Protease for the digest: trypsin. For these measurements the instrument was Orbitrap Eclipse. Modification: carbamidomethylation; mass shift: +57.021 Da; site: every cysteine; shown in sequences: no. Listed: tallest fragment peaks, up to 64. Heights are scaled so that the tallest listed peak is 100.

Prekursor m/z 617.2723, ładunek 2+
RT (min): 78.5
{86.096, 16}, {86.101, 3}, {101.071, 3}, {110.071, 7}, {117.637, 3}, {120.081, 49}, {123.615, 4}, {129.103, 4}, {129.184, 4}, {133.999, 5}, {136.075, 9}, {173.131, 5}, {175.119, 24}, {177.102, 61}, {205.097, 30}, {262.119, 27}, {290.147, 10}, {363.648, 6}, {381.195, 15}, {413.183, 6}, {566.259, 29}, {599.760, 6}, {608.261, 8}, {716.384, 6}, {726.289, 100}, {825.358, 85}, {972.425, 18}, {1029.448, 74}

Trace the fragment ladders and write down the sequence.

The precursor, m/z 617.2723 with charge state 2+, has neutral mass 1232.530 Da.

y series (read from the C-terminus; start 19.018, water plus a proton):
y1 175.119: +156.101 = R
y2 290.147: +115.028 = D
y4 566.259: +276.112 = tentatively E + F, order unknown
y5 726.289: +160.030 = C(+57.02)
y6 825.358: +99.069 = V
y7 972.425: +147.067 = F
y8 1029.448: +57.023 = G
Last y ion to MH+: 204.09 = tentatively F + G, order unknown

b-ion ladder, read starting at the N-terminus, from a single proton (1.007):
b2 205.097: +204.090 = tentatively F + G, order unknown
b3 262.119: +57.022 = G

Result: <gap 204.090>GFVC<gap 276.112>DR, incomplete where a mass is shown.

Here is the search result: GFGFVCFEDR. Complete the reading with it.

The gap of 204.090 is GF, calculated 204.090.
The gap of 276.112 is FE, calculated 276.111.
Peptide mass: 1232.528 Da (calculated).

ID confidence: firm, 99%
Fragment ions: 120.081 Imm-F | 175.119 y1+ | 177.102 a2+ | 205.097 b2+ | 262.119 b3+ | 290.147 y2+ | 363.648 y5++ | 413.183 y6++ | 566.259 y4+ | 608.261 precursor-H2O++ | 726.289 y5+ | 825.358 y6+ | 972.425 y7+ | 1029.448 y8+